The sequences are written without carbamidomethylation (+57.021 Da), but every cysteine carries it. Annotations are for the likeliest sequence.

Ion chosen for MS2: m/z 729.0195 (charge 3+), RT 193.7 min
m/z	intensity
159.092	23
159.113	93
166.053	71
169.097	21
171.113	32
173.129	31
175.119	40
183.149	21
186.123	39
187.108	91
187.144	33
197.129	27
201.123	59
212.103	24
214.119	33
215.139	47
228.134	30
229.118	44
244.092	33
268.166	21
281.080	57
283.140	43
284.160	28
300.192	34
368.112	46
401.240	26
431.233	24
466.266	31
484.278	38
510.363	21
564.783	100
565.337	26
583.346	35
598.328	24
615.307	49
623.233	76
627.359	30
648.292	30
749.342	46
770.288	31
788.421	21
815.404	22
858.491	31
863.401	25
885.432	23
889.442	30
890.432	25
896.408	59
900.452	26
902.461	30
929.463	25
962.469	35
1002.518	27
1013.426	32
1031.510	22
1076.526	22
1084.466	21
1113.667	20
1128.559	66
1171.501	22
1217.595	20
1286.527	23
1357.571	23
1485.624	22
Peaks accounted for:
ion	m/z
y1	166.05
y2	281.08
y3	368.11
y6	623.23
y9	1013.43
y10	1084.47
y11	1171.50
y12	1286.53
y13	1357.57
y15	1485.62
b2	187.11
b3	300.19
b4	401.24
b2-H2O	169.10
b5-H2O	484.28
b6-H2O	583.35
a2	159.11
VGA internal	228.13
Candidate: SVITTVVGAADSASRFPSASDM[Oxidation], 0.99
Modifications: oxidation on M22
Elemental formula: C91H149N25O35S
Theoretical neutral mass: 2184.0369 Da
Mass error: -0.1 ppm
Share of listed intensity explained: 33%
Bond coverage: 13 of 21
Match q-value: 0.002
Peptide ends: one end was not made by the enzyme

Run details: Experimental condition: organism: Synechococcus; treatment: cyanophage infection. Digestion protease: trypsin. The instrument in this experiment was Q Exactive; ions were fragmented by HCD.